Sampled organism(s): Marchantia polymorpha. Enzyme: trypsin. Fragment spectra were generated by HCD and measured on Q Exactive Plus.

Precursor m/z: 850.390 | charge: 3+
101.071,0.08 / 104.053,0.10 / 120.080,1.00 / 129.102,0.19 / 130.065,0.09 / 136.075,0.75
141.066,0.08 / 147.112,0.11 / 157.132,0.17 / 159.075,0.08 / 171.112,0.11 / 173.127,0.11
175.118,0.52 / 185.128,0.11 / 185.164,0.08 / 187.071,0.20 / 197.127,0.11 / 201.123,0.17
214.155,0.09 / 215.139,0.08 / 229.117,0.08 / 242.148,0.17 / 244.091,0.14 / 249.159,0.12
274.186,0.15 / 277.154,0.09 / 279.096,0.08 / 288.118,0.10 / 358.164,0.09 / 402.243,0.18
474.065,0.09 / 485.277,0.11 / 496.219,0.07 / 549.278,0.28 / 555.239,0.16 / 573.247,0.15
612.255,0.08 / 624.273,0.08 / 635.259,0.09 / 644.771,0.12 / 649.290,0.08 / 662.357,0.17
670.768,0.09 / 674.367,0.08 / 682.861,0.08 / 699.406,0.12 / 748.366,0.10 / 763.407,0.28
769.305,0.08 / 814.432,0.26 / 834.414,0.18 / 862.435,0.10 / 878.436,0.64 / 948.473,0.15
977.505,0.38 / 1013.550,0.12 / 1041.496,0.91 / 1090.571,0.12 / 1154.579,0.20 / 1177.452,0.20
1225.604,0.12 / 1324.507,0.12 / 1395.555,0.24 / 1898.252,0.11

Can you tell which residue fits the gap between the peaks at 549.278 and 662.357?
The interval measures 113.079 and matches leucine or isoleucine (L/I), residue mass 113.084.

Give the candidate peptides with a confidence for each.
ADGETVGMETEGFAIYDTLM(ox)QVR
Posterior probability: 99%

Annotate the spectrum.
175.118 y1, 274.186 y2, 402.243 y3, 549.278 y4, 662.357 y5, 763.407 y6, 878.436 y7, 1041.496 y8, 1154.579 y9, 1225.604 y10, 187.071 b2, 244.091 b3, 573.247 b6, 1177.452 b12, 1395.555 b14, 485.277 y4-CH4SO, 699.406 y6-CH4SO, 814.432 y7-CH4SO, 555.239 b6-H2O, 612.255 b7-H2O, 159.075 a2, 157.132 int AI-CO, 173.127 int TV-CO, 185.128 int AI, 197.127 int TL-H2O, 201.123 int TV, 215.139 int TL, 249.159 int IY-CO, 277.154 int IY, 279.096 int YD, 288.118 int GET, 101.071 immonium Q, 104.053 immonium M, 120.080 immonium F, 136.075 immonium Y

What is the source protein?
ATP-dependent Clp protease proteolytic subunit (AXG93_1433s1320, A0A176WA01), residues 170 to 192.

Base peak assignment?
The ion observed at m/z 120.080 is immonium F. It represents the immonium ion of phenylalanine.